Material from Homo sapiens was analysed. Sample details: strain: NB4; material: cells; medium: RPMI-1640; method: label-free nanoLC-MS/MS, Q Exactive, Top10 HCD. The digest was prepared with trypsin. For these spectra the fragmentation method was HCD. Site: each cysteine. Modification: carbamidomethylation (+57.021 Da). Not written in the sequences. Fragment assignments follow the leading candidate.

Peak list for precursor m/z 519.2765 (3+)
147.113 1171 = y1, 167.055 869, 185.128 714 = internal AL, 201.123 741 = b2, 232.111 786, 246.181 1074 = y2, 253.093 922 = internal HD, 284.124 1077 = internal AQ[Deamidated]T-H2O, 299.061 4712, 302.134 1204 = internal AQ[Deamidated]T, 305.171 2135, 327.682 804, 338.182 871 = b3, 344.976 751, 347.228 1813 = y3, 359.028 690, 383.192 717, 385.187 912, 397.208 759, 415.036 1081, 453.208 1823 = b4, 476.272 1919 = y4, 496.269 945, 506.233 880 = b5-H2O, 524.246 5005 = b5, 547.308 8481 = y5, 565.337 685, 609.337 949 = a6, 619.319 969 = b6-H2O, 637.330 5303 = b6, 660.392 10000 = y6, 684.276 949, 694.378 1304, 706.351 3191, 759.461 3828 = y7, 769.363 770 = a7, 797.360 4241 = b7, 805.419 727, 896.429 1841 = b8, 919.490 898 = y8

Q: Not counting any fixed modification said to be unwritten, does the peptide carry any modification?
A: Reportable modification: yes; deamidation on Q11.

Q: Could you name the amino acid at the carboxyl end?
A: K (lysine).

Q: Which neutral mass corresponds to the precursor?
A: That works out to 1554.808 Da: (m/z − 1.00728) × 3.

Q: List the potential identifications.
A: SLHDALCVLAQ[Deamidated]TVK, confident, 99%

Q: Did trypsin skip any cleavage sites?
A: None were missed.

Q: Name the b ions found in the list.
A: b2, b3, b4, b5, b6, b7 and b8.

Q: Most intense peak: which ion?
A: The identity of the m/z 660.392 peak is y6: the last 6 residues (LAQTVK), charge 1+.